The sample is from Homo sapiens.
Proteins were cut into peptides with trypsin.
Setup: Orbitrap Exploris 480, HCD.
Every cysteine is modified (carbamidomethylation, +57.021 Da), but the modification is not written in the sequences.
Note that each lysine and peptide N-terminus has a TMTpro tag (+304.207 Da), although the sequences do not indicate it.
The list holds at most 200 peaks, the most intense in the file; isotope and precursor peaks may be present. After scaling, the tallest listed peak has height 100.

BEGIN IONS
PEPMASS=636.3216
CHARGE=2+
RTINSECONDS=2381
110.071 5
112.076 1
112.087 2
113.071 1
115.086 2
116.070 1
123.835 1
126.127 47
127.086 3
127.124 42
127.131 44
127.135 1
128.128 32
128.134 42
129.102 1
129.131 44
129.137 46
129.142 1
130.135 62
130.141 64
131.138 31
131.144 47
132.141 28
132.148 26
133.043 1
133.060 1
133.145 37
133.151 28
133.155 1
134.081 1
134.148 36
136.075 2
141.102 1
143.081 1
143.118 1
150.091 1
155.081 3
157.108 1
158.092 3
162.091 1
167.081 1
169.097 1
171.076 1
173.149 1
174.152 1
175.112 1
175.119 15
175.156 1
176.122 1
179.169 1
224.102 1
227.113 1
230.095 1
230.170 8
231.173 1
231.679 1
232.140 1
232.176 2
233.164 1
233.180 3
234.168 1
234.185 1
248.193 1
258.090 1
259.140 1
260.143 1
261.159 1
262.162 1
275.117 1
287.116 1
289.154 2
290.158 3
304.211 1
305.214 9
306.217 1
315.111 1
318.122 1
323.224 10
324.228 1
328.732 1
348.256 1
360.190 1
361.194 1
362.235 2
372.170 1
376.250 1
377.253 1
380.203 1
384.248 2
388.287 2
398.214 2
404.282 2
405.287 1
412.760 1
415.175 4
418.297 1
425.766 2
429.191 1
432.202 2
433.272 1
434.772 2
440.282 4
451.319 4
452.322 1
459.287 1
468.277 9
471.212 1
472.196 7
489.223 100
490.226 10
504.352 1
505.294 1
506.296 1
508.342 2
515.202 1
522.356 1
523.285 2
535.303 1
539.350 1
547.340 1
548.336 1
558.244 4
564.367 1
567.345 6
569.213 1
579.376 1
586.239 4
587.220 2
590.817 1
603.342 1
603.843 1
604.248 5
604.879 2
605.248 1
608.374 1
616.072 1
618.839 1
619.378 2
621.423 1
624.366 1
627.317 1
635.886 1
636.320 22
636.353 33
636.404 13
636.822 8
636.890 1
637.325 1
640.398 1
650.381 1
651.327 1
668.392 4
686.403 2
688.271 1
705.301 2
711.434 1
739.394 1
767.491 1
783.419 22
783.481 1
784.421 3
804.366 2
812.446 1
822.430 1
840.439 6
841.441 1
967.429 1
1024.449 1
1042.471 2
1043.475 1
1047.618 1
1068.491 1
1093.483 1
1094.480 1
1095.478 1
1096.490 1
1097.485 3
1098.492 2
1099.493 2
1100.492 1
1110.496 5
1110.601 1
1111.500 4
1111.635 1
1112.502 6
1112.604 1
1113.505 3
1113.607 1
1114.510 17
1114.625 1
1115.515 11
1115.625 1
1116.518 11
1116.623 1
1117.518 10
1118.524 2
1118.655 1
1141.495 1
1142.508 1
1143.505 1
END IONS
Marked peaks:
112.087 Imm-R-NH3
126.127 reporter
127.086 internal-GP-CO
127.124 reporter
127.131 reporter
127.135 reporter
128.128 reporter
128.134 reporter
129.131 reporter
129.137 reporter
129.142 reporter
130.135 reporter
130.141 reporter
131.138 reporter
131.144 reporter
132.141 reporter
132.148 reporter
133.043 Imm-C(cam)
133.145 reporter
133.151 reporter
133.155 reporter
134.148 reporter
136.075 Imm-Y
155.081 internal-GP
157.108 y1-H2O+
158.092 y1-NH3+
175.119 y1+
176.122 y1+ iso1
230.095 internal-PC-CO
258.090 internal-PC
305.214 tag ion
306.217 tag ion iso1
315.111 internal-GPC
318.122 y2-NH3+
415.175 y3-NH3+
432.202 y3+
440.282 a1+
468.277 b1+
471.212 y4-H2O+
472.196 y4-NH3+
489.223 y4+
490.226 y4+ iso1
539.350 a2+
567.345 b2+
586.239 y5-H2O+
587.220 y5-NH3+
604.248 y5+
605.248 y5+ iso1
627.317 parent-H2O++
636.320 parent++
636.822 parent++ iso1
637.325 parent++ iso2
640.398 a3+
650.381 b3-H2O+
668.392 b3+
688.271 y6-NH3+
705.301 y6+
783.419 b4+
784.421 b4+ iso1
804.366 y7+
812.446 a5+
822.430 b5-H2O+
840.439 b5+
841.441 b5+ iso1
Call: YVTDGPCR
Certainty: 99%
Mods: only the fixed ones
Backbone bonds with an ion: 6 of 7
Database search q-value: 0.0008